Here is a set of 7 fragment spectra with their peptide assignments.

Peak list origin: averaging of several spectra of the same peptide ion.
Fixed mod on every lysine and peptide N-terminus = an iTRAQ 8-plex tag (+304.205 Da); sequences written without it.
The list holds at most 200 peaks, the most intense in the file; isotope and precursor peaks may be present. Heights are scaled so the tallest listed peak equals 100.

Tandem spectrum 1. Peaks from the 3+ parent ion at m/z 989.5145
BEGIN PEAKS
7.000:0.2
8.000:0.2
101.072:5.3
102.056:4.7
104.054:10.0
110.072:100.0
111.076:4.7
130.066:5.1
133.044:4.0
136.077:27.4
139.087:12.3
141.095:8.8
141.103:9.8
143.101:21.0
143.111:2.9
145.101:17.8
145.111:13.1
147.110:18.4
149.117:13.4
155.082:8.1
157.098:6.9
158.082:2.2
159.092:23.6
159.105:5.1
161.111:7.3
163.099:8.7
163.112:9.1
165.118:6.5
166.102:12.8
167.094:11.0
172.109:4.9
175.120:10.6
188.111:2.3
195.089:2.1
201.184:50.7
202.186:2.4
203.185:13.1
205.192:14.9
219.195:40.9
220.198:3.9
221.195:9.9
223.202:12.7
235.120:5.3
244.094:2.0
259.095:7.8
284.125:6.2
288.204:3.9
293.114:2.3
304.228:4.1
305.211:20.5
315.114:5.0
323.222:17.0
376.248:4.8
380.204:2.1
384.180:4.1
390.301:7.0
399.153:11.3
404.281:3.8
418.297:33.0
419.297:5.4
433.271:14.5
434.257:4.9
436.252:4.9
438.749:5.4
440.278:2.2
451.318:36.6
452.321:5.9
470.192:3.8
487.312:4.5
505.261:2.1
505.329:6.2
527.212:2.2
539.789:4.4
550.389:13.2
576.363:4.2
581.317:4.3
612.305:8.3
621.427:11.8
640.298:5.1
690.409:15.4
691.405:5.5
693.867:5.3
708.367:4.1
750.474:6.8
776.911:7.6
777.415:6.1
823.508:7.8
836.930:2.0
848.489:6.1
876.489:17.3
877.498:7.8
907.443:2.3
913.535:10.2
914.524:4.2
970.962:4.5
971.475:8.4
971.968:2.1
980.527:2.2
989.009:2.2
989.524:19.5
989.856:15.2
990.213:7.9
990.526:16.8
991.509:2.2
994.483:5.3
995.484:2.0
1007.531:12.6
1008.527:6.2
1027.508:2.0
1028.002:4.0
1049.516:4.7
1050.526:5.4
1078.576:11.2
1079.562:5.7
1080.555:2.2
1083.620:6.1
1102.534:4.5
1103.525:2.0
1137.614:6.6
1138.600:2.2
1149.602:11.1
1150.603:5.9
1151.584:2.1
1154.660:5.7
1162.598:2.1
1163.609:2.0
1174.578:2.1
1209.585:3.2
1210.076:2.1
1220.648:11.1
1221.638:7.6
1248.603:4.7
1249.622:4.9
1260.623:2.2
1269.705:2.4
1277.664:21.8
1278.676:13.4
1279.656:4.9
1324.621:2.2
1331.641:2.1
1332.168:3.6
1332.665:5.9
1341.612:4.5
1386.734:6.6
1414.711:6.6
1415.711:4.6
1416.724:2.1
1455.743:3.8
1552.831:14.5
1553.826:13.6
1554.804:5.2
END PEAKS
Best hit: LSANWMAAAGHPGEDAGLYEAVK
Est. probability: 0.99
Protein: Phosphoribosylformylglycinamidine synthase (purL, P15254)
Location: 736-758
Order not shown by the fragments: G13-E14
Fragment ions:
y1	451.318
y2	550.389
y3	621.427
y4	750.474
y5	913.535
y7	1083.620
y8	1154.660
y9	1269.705
y11	1455.743
y12	1552.831
y12++	776.911
y17++	980.527
b1	418.297
b2	505.329
b3	576.363
b4	690.409
b5	876.489
b6	1007.531
b7	1078.576
b8	1149.602
b9	1220.648
b10	1277.664
b11	1414.711
b17++	970.962
b18++	1027.508
y13-NH3++	836.930
b2-H2O	487.312
b10-NH3	1260.623
b22-H2O++	1249.622
a1	390.301
a5	848.489
a11	1386.734
precursor+++	989.524
int. PG	155.082
int. GH-CO	167.094
int. GH	195.089
int. HP	235.120
int. DAG	244.094
int. PGE	284.125
int. YE	293.114
int. PGED	399.153
int. PGEDA	470.192
int. PGEDAG	527.212
E immonium	102.056
M immonium	104.054
H immonium	110.072
Y immonium	136.077
W immonium	159.092
tag ion	305.211
H immonium isotope	111.076
b1 isotope	419.297
y1 isotope	452.321
b4 isotope	691.405
y12++ isotope	777.415
b5 isotope	877.498
y5 isotope	914.524
b17++ isotope	971.475
b17++ 2nd isotope	971.968
precursor+++ isotope	989.856
b6 isotope	1008.527
b18++ isotope	1028.002
b7 isotope	1079.562
b7 2nd isotope	1080.555
b8 isotope	1150.603
b9 isotope	1221.638
b10 isotope	1278.676
b11 isotope	1415.711
b11 2nd isotope	1416.724
y12 isotope	1553.826
y12 2nd isotope	1554.804

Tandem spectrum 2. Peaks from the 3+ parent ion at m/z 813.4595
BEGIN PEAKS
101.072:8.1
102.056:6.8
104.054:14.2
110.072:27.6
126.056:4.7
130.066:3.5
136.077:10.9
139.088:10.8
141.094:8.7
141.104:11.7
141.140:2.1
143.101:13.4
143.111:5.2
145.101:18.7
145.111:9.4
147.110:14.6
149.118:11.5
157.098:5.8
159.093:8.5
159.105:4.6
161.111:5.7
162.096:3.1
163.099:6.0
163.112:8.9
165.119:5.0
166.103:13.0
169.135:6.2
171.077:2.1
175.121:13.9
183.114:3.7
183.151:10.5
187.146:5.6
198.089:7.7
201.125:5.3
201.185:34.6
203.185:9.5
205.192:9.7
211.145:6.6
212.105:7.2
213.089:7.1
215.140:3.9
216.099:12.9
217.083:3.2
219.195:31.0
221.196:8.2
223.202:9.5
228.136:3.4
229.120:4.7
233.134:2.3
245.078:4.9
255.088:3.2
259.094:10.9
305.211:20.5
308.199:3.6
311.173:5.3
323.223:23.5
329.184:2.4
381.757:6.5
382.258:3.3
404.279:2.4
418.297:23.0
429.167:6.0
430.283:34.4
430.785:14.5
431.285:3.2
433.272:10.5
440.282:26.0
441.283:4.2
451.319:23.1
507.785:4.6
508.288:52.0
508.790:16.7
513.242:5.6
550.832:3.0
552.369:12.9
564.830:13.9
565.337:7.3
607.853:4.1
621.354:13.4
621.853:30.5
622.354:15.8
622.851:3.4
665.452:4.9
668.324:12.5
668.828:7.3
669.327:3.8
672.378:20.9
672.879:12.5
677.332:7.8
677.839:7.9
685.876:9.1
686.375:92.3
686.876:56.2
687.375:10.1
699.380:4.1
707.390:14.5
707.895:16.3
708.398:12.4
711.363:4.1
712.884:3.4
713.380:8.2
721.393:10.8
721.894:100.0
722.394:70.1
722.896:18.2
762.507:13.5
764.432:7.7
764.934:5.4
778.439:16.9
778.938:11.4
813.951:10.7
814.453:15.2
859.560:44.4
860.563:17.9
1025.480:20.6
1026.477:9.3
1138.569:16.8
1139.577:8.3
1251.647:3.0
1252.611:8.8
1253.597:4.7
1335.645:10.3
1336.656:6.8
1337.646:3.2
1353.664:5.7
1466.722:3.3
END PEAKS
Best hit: Q(-17.03)TTDEYINTILPPLTK
Est. probability: 0.99
Protein: Inducible lysine decarboxylase (cadA, P0A9H3)
Location: 119-134
Order not shown by the fragments: Q1-Y6
Fragment ions:
y1	451.319
y2	552.369
y3	665.452
y4	762.507
y4++	381.757
y5	859.560
y5++	430.283
b6	1025.480
b7	1138.569
b8	1252.611
b9	1353.664
b10	1466.722
b9-H2O	1335.645
E immonium	102.056
Y immonium	136.077
tag ion	305.211
y4++ isotope	382.258
y5++ isotope	430.785
y5++ 2nd isotope	431.285
y5 isotope	860.563
b6 isotope	1026.477
b7 isotope	1139.577
b8 isotope	1253.597
b9-H2O isotope	1336.656
b9-H2O 2nd isotope	1337.646

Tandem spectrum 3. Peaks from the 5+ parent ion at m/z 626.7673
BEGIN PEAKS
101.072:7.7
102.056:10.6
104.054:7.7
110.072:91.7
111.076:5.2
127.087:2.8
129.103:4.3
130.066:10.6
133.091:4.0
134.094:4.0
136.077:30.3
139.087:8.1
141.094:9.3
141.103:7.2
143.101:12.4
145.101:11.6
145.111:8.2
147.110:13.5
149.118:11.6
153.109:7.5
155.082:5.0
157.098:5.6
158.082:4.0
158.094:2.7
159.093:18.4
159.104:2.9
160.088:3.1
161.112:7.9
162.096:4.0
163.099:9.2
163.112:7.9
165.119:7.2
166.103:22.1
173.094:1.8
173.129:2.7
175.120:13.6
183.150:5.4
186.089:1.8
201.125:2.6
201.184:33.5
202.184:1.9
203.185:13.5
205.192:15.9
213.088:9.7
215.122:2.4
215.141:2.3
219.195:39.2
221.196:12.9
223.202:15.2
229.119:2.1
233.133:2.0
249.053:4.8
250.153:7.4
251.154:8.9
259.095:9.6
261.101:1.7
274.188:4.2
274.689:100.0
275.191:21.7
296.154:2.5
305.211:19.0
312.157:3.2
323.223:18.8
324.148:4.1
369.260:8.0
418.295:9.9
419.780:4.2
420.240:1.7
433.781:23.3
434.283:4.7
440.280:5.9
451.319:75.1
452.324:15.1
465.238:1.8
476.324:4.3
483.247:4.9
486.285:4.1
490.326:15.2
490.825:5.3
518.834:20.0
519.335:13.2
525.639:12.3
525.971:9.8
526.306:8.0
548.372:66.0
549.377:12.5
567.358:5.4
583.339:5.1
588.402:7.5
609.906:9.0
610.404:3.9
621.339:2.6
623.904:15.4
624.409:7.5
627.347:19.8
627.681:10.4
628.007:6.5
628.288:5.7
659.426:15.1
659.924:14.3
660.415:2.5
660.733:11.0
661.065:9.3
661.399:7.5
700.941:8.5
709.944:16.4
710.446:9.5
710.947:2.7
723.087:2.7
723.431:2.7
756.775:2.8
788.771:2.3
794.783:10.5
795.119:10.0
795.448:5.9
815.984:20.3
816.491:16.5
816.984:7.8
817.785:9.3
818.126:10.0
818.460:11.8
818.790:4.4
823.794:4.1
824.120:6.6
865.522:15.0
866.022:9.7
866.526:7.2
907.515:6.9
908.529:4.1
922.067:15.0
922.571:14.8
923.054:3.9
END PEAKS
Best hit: KEIGPLATPDVLHWTDSLPK
Est. probability: 0.99
Protein: Acetyl-coenzyme A synthetase (acs, P27550)
Location: 585-604
Order not shown by the fragments: P9-D10, W14-D16
Fragment ions:
y1	451.319
y2	548.372
y2++	274.689
b1++	369.260
b2++	433.781
b3++	490.326
b4++	518.834
b5++	567.358
b6++	623.904
b7++	659.426
b8++	709.944
b10++	815.984
b11++	865.522
b12++	922.067
b13+++	660.733
b16+++	794.783
b17+++	823.794
b8-H2O++	700.941
int. GP-CO	127.087
int. AT-CO	145.101
int. GP	155.082
int. AT	173.094
int. SL-CO	173.129
int. SL	201.125
int. PD	213.088
int. LH	251.154
int. HW-CO	296.154
int. PDV	312.157
int. HW	324.148
E immonium	102.056
H immonium	110.072
W immonium	159.093
tag ion	305.211
H immonium isotope	111.076
y2++ isotope	275.191
b2++ isotope	434.283
y1 isotope	452.324
b3++ isotope	490.825
b4++ isotope	519.335
y2 isotope	549.377
b6++ isotope	624.409
b7++ isotope	659.924
b7++ 2nd isotope	660.415
b13+++ isotope	661.065
b13+++ 2nd isotope	661.399
b8++ isotope	710.446
b8++ 2nd isotope	710.947
b16+++ isotope	795.119
b16+++ 2nd isotope	795.448
b10++ isotope	816.491
b10++ 2nd isotope	816.984
b17+++ isotope	824.120
b11++ isotope	866.022
b11++ 2nd isotope	866.526
b12++ isotope	922.571

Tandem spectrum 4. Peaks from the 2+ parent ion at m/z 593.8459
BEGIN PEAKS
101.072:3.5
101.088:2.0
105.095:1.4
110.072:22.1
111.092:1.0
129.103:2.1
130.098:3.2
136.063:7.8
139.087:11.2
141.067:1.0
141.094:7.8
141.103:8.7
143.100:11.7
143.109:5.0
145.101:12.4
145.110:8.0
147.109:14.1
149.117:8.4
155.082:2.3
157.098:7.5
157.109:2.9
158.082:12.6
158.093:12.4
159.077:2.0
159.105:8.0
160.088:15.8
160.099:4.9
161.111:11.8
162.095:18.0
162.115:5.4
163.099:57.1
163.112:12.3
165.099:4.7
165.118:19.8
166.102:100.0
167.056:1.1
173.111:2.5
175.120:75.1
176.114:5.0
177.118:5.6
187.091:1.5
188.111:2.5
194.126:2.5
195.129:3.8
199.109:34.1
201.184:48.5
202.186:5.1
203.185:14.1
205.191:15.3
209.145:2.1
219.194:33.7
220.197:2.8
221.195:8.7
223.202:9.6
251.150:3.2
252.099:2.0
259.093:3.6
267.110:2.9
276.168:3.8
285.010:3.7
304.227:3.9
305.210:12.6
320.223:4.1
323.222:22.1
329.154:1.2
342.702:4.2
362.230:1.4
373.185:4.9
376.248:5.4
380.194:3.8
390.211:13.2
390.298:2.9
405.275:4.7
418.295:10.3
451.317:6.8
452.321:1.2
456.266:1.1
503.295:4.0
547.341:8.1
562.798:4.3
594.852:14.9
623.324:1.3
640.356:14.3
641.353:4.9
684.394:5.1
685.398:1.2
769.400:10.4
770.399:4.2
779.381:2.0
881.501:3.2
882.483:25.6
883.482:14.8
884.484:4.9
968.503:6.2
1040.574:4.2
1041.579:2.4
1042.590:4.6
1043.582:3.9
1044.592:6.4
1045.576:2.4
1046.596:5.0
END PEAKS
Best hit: LEHLNTR
Est. probability: 0.99
Protein: UDP-4-amino-4-deoxy-L-arabinose--oxoglutarate aminotransferase (arnB, P77690)
Location: 259-265
Order not shown by the fragments: none
Fragment ions:
y1	175.120
y2	276.168
y3	390.211
y4	503.295
y5	640.356
y6	769.400
b1	418.295
b2	547.341
b3	684.394
b5++	456.266
y1-H2O	157.109
y1-NH3	158.093
y3-NH3	373.185
y5-NH3	623.324
int. EHL	380.194
H immonium	110.072
tag ion	305.210
y5 isotope	641.353
b3 isotope	685.398
y6 isotope	770.399

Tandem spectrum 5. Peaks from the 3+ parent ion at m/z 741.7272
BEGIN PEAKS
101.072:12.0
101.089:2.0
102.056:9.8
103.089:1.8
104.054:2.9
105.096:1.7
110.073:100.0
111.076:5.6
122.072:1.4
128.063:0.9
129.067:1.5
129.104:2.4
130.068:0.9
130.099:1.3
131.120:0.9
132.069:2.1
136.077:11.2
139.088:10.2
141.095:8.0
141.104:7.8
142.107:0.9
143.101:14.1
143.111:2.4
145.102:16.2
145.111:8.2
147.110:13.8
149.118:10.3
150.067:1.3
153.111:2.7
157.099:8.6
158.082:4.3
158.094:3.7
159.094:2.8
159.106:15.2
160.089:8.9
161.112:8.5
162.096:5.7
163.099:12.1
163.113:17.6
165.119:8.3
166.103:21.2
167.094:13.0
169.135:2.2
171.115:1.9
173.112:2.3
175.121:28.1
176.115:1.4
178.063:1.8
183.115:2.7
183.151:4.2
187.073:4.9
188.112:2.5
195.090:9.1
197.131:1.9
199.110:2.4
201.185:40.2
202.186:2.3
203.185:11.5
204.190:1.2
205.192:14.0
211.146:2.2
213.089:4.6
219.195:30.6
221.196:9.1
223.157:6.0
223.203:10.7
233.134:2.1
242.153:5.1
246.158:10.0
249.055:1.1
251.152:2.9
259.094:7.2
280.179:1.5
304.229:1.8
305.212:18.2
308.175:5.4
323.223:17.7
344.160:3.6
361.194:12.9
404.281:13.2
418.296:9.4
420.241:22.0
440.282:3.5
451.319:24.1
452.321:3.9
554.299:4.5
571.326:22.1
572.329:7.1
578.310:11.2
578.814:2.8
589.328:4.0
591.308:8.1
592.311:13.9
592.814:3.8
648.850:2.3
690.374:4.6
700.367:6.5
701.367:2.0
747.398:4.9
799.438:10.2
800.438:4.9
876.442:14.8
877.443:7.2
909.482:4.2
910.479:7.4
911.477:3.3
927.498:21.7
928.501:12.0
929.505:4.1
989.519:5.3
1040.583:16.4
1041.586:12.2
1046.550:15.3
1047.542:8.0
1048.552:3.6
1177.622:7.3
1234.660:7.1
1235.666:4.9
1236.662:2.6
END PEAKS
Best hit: N(+0.98)GNVGEIGHIQVEPLGER
Est. probability: 0.98
Protein: DNA-binding transcriptional dual regulator NagC (nagC, P0AF20)
Location: 239-256
Order not shown by the fragments: G2-N3, P14-E17
Fragment ions:
y1	175.121
y5	571.326
y6	700.367
y7	799.438
y8	927.498
y9	1040.583
y10++	589.328
y11	1234.660
b1	420.241
b3	591.308
b4	690.374
b5	747.398
b6	876.442
b7	989.519
b8	1046.550
b9++	592.311
b10++	648.850
y1-NH3	158.094
y3-NH3	344.160
y5-NH3	554.299
y8-H2O	909.482
y8-NH3	910.479
int. IGH	308.175
Q immonium	101.072
E immonium	102.056
H immonium	110.073
tag ion	305.212
H immonium isotope	111.076
y5 isotope	572.329
b9++ isotope	592.814
y6 isotope	701.367
y7 isotope	800.438
b6 isotope	877.443
y8-NH3 isotope	911.477
y8 isotope	928.501
y8 2nd isotope	929.505
y9 isotope	1041.586
b8 isotope	1047.542
b8 2nd isotope	1048.552
y11 isotope	1235.666
y11 2nd isotope	1236.662

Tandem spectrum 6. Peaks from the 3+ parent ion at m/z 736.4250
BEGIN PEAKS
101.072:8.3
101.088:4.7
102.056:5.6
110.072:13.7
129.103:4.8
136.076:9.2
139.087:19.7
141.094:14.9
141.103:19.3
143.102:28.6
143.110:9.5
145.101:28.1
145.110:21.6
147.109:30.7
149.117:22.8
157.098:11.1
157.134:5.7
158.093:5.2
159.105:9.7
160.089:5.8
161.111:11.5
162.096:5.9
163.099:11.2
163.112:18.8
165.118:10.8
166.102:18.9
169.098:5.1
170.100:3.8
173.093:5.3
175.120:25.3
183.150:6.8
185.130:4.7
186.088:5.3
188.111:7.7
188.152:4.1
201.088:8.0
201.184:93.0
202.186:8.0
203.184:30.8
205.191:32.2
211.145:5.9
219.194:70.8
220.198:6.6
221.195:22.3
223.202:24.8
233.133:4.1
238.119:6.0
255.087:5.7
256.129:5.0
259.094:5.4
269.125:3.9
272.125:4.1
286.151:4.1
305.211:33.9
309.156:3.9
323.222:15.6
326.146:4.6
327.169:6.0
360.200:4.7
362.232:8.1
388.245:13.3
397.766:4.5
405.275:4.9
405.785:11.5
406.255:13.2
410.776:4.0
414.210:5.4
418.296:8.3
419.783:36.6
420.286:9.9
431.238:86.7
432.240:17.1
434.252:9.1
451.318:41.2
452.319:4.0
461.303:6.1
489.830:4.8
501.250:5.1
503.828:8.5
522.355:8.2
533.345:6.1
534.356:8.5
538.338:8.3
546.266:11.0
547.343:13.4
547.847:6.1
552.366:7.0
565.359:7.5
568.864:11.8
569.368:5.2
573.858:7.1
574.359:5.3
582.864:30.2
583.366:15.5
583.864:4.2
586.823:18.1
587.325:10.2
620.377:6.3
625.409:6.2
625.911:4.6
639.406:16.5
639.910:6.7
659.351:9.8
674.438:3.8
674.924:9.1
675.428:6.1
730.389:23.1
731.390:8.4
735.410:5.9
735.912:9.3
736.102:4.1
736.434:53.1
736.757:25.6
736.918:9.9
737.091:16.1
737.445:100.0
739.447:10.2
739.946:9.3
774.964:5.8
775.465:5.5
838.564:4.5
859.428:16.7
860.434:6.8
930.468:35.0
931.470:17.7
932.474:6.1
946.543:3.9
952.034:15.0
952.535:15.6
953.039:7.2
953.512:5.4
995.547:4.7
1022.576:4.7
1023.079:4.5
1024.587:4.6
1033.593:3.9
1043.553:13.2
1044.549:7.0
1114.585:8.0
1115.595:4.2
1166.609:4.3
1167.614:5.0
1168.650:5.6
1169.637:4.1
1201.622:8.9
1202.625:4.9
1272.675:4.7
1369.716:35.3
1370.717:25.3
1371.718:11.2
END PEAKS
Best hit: TKPASAIAEAIDAGQR
Est. probability: 0.99
Protein: Pyridoxal phosphate homeostasis protein (yggS, P67080)
Location: 37-52
Order not shown by the fragments: G14-Q15
Fragment ions:
y1	175.120
y3	360.200
y4	431.238
y5	546.266
y6	659.351
y7	730.389
y8	859.428
y9	930.468
y10	1043.553
y11	1114.585
y12	1201.622
y13	1272.675
y14	1369.716
b1	406.255
b2	838.564
b2++	419.783
b4++	503.828
b5++	547.343
b6++	582.864
b7++	639.406
b8++	674.924
b9++	739.447
b10++	774.964
y1-NH3	158.093
y2-NH3	286.151
y4-NH3	414.210
b2-H2O++	410.776
b5-H2O++	538.338
b6-H2O++	573.858
precursor+++	736.434
int. PAS-H2O	238.119
int. PAS	256.129
int. AEA	272.125
int. PASA	327.169
Q immonium	101.072
E immonium	102.056
tag ion	305.211
b2++ isotope	420.286
y4 isotope	432.240
b5++ isotope	547.847
b6-H2O++ isotope	574.359
b6++ isotope	583.366
b6++ 2nd isotope	583.864
b7++ isotope	639.910
b8++ isotope	675.428
y7 isotope	731.390
precursor+++ isotope	736.757
precursor+++ 2nd isotope	737.091
b9++ isotope	739.946
b10++ isotope	775.465
y8 isotope	860.434
y9 isotope	931.470
y9 2nd isotope	932.474
y10 isotope	1044.549
y11 isotope	1115.595
y12 isotope	1202.625
y14 isotope	1370.717
y14 2nd isotope	1371.718

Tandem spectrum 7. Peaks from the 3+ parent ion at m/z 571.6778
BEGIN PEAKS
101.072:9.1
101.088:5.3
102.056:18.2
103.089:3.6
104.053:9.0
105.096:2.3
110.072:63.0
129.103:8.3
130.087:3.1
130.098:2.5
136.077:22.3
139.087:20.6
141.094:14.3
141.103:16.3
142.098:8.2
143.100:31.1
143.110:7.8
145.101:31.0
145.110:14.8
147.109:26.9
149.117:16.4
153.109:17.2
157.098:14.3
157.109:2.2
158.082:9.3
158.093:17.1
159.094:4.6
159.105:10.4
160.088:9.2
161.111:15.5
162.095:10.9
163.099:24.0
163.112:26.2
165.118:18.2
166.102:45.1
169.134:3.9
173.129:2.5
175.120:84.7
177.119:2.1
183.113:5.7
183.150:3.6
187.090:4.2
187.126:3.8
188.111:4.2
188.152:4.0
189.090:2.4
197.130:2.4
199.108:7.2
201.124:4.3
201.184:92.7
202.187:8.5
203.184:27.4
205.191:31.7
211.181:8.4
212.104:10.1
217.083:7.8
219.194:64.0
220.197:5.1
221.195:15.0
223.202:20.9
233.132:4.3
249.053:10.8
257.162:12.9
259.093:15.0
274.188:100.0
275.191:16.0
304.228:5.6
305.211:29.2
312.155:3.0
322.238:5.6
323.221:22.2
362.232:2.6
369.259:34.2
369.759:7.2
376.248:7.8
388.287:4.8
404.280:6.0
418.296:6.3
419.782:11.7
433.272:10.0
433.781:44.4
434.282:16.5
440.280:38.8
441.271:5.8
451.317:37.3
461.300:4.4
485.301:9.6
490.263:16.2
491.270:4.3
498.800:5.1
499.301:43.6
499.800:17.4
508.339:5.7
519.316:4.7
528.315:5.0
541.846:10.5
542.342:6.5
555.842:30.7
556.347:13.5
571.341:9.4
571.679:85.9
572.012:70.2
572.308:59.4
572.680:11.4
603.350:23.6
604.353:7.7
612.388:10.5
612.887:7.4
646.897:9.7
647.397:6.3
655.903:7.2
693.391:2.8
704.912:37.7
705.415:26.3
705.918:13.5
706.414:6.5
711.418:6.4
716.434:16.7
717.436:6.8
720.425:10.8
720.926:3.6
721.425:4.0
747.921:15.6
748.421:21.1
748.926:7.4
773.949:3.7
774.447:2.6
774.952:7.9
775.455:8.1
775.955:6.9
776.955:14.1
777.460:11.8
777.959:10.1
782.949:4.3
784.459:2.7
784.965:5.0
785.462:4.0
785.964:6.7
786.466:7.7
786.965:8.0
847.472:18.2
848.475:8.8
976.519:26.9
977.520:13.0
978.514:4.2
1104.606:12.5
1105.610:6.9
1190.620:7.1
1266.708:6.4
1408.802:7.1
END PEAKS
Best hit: KEMIISEVR
Est. probability: 0.99
Protein: Chaperone SurA (surA, P0ABZ6)
Location: 134-142
Order not shown by the fragments: none
Fragment ions:
y1	175.120
y2	274.188
y4	490.263
y5	603.350
y6	716.434
y7	847.472
y8	976.519
b1++	369.259
b2++	433.781
b3++	499.301
b4++	555.842
b5++	612.388
b6++	655.903
b7++	720.425
y1-H2O	157.109
y1-NH3	158.093
y2-NH3	257.162
b6-H2O++	646.897
b7-H2O++	711.418
precursor+++	571.679
E immonium	102.056
M immonium	104.053
tag ion	305.211
y1-NH3 isotope	159.094
y2 isotope	275.191
b1++ isotope	369.759
b2++ isotope	434.282
y4 isotope	491.270
b3++ isotope	499.800
b4++ isotope	556.347
precursor+++ isotope	572.012
y5 isotope	604.353
b5++ isotope	612.887
b6-H2O++ isotope	647.397
y6 isotope	717.436
b7++ isotope	720.926
b7++ 2nd isotope	721.425
y7 isotope	848.475
y8 isotope	977.520
y8 2nd isotope	978.514

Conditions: Sample: Escherichia coli. Fragmentation method: HCD.